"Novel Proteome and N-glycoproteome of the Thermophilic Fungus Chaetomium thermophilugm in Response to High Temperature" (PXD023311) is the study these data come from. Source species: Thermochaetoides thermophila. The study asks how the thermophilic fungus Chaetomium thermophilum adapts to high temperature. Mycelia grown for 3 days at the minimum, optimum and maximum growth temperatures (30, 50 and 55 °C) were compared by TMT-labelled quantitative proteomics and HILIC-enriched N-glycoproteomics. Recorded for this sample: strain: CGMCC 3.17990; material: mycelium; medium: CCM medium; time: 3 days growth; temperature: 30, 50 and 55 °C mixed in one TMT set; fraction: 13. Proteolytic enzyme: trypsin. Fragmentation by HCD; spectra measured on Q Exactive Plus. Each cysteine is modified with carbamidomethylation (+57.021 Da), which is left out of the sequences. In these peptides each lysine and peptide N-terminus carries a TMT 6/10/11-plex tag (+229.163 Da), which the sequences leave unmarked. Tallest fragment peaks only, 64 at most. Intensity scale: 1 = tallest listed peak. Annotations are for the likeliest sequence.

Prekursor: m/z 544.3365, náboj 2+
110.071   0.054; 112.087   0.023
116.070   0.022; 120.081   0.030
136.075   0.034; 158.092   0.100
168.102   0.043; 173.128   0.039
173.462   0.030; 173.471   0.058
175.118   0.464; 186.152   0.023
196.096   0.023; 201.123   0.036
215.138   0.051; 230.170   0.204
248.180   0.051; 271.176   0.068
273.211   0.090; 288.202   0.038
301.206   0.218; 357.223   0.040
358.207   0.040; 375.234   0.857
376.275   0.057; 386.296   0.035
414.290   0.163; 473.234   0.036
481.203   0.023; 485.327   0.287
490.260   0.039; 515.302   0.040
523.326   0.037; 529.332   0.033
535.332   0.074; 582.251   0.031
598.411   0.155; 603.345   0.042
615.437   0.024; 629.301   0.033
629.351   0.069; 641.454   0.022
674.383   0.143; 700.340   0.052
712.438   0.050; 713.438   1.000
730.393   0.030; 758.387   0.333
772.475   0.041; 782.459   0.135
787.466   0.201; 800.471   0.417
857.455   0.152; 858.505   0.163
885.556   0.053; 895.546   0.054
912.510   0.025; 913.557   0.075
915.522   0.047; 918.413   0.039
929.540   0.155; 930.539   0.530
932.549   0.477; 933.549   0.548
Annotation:
  175.118 y1 +R
  288.202 y2 +L
  375.234 y3 +S
  490.260 y4 +D
  603.345 y5 +L
  674.383 y6 +A
  787.466 y7 +L
  301.206 b1 +A
  414.290 b2 +L
  485.327 b3 +A
  598.411 b4 +L
  713.438 b5 +D
  800.471 b6 +S
  913.557 b7 +L
  158.092 y1-NH3
  271.176 y2-NH3
  357.223 y3-H2O
  358.207 y3-NH3
  473.234 y4-NH3
  782.459 b6-H2O
  895.546 b7-H2O
  273.211 a1
  386.296 a2
  772.475 a6
  885.556 a7
  535.332 p-H2O++
  173.128 SL-CO internal
  201.123 SL internal
  112.087 imm. R-NH3
  230.170 intact tag
Proposed sequence: ALALDSLR
Match probability: 0.99
Modified residues: only the fixed ones | Bond coverage: 7 of 7 | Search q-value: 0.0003 | Neutral mass: 1086.658 Da | Stretches of unproven order: none